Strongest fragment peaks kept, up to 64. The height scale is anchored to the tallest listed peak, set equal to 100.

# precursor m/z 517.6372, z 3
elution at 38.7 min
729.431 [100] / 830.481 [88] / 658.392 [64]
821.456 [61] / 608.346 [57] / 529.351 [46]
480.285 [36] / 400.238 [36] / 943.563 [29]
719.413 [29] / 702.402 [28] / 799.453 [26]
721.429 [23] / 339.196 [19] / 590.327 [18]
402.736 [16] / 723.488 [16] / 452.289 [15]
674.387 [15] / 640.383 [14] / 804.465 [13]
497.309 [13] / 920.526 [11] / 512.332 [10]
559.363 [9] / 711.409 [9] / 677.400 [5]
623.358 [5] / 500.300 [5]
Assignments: 729.431 (y6), 830.481 (y7), 658.392 (y5), 608.346 (b6), 529.351 (y4), 480.285 (b5), 943.563 (y8), 721.429 (b7), 452.289 (a5), 640.383 (y5-H2O), 804.465 (b8-H2O)
Best match: TPAPIQITAEQILR (fairly high)
Modified residues: none
Chemical formula: C69H119N19O21
Precursor mass error: +4.5 ppm
Share of listed intensity explained: 60%
Backbone bonds with an ion: 6 of 13

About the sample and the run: Biological source: Arabidopsis thaliana. Sample details: strain: Col-0; time: 2.5 weeks growth; medium: soil, 16 hour photoperiod. For digestion, trypsin was used. The spectra were recorded on Q Exactive.